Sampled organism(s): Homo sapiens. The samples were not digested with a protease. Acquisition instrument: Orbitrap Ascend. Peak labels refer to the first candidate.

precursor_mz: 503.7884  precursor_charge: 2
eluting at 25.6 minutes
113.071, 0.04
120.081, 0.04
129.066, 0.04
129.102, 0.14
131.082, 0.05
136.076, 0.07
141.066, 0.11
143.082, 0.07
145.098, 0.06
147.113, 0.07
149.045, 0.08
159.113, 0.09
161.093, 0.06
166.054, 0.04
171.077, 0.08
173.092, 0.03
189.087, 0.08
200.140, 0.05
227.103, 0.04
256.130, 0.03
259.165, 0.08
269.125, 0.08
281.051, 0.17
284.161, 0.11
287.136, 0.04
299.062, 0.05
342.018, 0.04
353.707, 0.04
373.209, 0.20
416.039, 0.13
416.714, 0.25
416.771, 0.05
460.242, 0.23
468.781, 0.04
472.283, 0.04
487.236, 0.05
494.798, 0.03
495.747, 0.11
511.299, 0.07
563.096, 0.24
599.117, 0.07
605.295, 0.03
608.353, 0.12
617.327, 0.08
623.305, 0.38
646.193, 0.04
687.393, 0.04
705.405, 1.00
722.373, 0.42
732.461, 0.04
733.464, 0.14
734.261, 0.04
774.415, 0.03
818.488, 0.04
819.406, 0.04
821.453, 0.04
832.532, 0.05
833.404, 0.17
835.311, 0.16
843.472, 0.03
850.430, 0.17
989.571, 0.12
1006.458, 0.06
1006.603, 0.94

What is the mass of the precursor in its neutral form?
Computed: 1005.562 Da. Method: (m/z − 1.00728) × 2.

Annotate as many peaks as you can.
[(129.10, "y1-18"), (147.11, "y1"), (161.09, "a2"), (171.08, "b2-18"), (189.09, "b2"), (284.16, "b3-18"), (511.30, "y4"), (608.35, "y5"), (705.41, "y6"), (818.49, "y7")]

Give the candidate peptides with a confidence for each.
STIPPHVQK, probability 0.99

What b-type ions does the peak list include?
b2.